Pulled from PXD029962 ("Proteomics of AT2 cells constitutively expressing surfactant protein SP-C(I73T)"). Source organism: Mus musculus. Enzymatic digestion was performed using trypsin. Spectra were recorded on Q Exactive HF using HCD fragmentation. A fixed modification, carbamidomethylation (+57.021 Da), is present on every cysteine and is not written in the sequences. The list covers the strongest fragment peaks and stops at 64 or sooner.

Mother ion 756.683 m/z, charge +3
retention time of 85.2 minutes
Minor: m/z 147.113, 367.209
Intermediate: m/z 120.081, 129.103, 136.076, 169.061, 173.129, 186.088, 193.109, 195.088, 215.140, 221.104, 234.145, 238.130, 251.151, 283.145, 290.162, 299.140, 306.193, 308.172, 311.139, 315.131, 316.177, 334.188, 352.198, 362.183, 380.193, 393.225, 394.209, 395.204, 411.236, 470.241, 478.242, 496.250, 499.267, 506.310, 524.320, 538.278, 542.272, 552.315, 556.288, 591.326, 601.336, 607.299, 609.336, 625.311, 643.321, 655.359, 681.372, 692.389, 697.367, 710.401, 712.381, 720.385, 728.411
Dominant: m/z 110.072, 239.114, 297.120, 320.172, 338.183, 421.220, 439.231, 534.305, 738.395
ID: EGQVFYYAEDYHQQYLSK [60%]
Labelled peaks:
110.07,immonium H
297.12,b3-H2O
136.08,immonium Y
120.08,immonium F
129.10,y1-H2O
234.15,y2
315.13,b3
169.06,b2-H2O
147.11,y1